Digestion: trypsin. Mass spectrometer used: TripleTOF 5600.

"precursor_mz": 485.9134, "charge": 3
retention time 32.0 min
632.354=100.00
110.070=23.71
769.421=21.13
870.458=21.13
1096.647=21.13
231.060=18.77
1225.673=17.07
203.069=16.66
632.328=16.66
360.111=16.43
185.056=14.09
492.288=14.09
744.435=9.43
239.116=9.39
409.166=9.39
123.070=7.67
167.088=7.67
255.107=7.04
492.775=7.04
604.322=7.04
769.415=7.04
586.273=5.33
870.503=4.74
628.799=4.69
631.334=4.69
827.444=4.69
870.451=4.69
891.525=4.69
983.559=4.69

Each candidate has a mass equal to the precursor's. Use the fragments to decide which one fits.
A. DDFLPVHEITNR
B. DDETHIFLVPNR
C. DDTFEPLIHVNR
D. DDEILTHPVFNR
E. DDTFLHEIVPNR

DDEILTHPVFNR, choice D. b and y ions matched to peaks: 3 for A, 4 for B, 2 for C, 9 for D and 2 for E.

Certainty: secure, 99%
Assigned peaks: 632.35 y5, 110.07 immonium H, 870.46 y7, 1096.65 y9, 231.06 b2, 1225.67 y10, 203.07 a2, 360.11 b3, 239.12 internal TH, 604.32 y10-18(2+), 769.42 y6, 586.27 b5, 983.56 y8